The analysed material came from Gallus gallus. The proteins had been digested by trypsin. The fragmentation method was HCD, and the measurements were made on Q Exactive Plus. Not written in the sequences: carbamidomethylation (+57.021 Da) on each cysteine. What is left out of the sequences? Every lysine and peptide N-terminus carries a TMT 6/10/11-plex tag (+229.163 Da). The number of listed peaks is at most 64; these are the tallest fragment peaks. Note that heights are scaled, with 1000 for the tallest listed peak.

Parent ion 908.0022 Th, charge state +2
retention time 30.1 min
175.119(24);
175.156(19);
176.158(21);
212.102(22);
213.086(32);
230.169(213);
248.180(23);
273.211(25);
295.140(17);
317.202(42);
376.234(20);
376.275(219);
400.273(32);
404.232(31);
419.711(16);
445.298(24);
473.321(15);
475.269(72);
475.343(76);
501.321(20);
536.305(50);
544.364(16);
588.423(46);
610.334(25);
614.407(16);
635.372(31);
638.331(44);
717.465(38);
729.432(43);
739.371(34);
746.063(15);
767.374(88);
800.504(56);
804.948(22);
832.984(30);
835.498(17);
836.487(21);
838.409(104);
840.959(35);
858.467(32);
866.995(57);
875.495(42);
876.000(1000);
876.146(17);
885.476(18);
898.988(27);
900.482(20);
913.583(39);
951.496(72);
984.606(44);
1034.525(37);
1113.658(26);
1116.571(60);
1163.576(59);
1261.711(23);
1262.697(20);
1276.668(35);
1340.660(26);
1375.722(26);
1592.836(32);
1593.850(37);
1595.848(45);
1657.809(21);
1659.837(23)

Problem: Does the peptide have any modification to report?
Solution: Yes, oxidation on M8.

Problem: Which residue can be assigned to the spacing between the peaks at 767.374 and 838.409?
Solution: The separation is 71.035, consistent with alanine (A) at residue mass 71.037.

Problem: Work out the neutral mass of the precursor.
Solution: 1813.990 Da [(m/z − 1.00728) × 2].

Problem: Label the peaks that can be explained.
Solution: y1 +K = 376.275, y2 +V = 475.343, y3 +I = 588.423, y4 +E = 717.465, b1 +S = 317.202, b2 +S = 404.232, b3 +A = 475.269, b4 +Y = 638.331, b5 +E = 767.374, b6 +A = 838.409, b7 +L = 951.496, b10 +M[Oxidation]EI = 1340.660, y5-CH4SO = 800.504, y6-CH4SO = 913.583, b8-CH4SO = 1034.525, b9-CH4SO = 1163.576, b11-CH4SO = 1375.722, a2 = 376.234, a4 = 610.334, prec-CH4SO++ = 876.000, prec-H2O++ = 898.988, whole tag = 230.169

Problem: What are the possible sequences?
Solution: SSAYEALM[Oxidation]EIVK - firm, 99%

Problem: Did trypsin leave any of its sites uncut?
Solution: No missed cleavages.